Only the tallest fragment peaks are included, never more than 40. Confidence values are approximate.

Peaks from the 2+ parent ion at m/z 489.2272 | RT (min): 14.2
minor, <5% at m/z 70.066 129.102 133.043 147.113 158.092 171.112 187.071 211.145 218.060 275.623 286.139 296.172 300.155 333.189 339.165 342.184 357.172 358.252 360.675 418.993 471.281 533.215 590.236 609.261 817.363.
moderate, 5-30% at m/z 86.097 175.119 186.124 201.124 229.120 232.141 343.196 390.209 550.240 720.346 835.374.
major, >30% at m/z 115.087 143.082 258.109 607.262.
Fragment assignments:
y1: 175.119
y2: 232.141
y3: 333.189
y4: 390.209
y5: 550.240
y5++: 275.623
y6: 607.262
y7: 720.346
y7++: 360.675
y8: 835.374
b2: 143.082
b3: 258.109
y1-NH3: 158.092
y5-NH3: 533.215
y6-NH3: 590.236
y8-H2O: 817.363
a2: 115.087
internal LG: 171.112
internal AD: 187.071
internal DL-CO: 201.124
internal GC(cam): 218.060
internal DL: 229.120
internal DLG: 286.139
internal ADL: 300.155
L/I immonium: 86.097
C(cam) immonium: 133.043
Best match: AADLGC(cam)GTGR, 99%
Formula: C37H64N14O15S
Calculated mass: 976.4396 Da
Mass error: +0.2 ppm
Matched intensity: 90%
Cleavages seen: 8 of 9
Species: Frankia alni
Order not shown by the fragments: none

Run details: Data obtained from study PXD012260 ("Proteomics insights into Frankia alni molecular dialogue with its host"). This sample is of Frankia alni ACN14a origin. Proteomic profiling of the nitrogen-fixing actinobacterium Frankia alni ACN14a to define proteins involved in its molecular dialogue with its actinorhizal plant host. Recorded for this sample: strain: ACN14a. The enzyme used for digestion was trypsin. Acquisition was done on Q Exactive.